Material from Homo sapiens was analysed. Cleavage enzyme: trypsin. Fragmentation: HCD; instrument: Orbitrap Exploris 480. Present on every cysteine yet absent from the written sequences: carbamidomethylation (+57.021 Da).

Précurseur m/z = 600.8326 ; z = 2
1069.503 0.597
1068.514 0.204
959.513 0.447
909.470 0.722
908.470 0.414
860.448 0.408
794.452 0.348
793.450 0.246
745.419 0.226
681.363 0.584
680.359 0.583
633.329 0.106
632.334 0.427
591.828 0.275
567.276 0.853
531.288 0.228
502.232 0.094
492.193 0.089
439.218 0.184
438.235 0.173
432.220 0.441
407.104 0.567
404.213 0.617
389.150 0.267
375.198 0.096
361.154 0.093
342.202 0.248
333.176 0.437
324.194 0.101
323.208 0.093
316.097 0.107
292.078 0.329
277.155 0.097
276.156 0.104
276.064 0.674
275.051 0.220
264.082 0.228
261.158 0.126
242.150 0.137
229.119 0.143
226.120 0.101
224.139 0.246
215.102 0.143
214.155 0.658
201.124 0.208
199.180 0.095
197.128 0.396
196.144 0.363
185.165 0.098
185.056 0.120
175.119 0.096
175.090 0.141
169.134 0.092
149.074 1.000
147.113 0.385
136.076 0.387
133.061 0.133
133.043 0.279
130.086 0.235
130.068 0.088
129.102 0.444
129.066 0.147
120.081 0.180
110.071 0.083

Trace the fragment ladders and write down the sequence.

Precursor m/z 600.8326 at 2+ works out to 1199.651 Da neutral mass.

y ladder, starting at 19.018 for water plus a proton, read from the C-terminus:
y1 147.113: +128.095 = K
y2 261.158: +114.045 = N
y3 375.198: +114.040 = N
y4 432.220: +57.022 = G
y5 531.288: +99.068 = V
y6 632.334: +101.046 = T
y7 745.419: +113.085 = L/I
y8 860.448: +115.029 = D
y9 959.513: +99.065 = V
Final y -> MH+: 241.14 = a mass that would fit L/I + Q

Result: [241.14 Da]VDLTVGNNK, incomplete where a mass is shown. Leu and Ile weigh the same, so both are written L.

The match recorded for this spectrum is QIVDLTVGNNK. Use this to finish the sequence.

- QI: calculated 241.143, observed 241.14
The whole peptide comes to 1199.651 Da, against 1199.651 measured.

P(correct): 99%
Identified fragments: 129.10 y1-H2O, 130.09 y1-NH3, 147.11 y1, 214.16 a2, 224.14 b2-H2O, 242.15 b2, 261.16 y2, 323.21 b3-H2O, 324.19 b3-NH3, 375.20 y3, 432.22 y4, 438.24 b4-H2O, 439.22 b4-NH3, 531.29 y5, 591.83 precursor-H2O 2+, 632.33 y6, 745.42 y7, 860.45 y8, 959.51 y9